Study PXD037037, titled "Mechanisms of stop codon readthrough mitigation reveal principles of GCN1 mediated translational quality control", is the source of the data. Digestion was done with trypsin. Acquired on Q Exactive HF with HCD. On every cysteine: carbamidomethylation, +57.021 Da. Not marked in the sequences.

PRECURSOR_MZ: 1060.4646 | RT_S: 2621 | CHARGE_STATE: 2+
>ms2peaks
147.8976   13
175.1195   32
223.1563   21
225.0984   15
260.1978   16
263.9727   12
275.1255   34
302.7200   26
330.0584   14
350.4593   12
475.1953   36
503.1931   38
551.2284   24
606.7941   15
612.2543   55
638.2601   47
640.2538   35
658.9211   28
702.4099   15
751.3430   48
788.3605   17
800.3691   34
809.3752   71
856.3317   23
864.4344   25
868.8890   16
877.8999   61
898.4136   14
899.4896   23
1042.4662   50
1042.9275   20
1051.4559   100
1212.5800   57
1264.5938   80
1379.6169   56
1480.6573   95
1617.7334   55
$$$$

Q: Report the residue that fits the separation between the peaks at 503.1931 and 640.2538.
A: Taking the difference yields 137.0607, in agreement with histidine (H), residue mass 137.0589.

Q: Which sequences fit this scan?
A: SYDHHTDGSQQILSSCQ[Deamidated]R, very strong

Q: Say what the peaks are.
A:
175.1195,y(1)
551.2284,y(4)
638.2601,y(5)
751.3430,y(6)
864.4344,y(7)
1264.5938,y(11)
1379.6169,y(12)
1480.6573,y(13)
1617.7334,y(14)
809.3752,y(14)^2
877.8999,y(15)^2
503.1931,b(4)
640.2538,b(5)
856.3317,b(7)
800.3691,y(14)-H2O^2
868.8890,y(15)-H2O^2
475.1953,a(4)
612.2543,a(5)
1051.4559,precursor-H2O^2
275.1255,internal-HH

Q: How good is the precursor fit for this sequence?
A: Using the theoretical m/z of 1060.4585, one obtains an error of +5.7 ppm.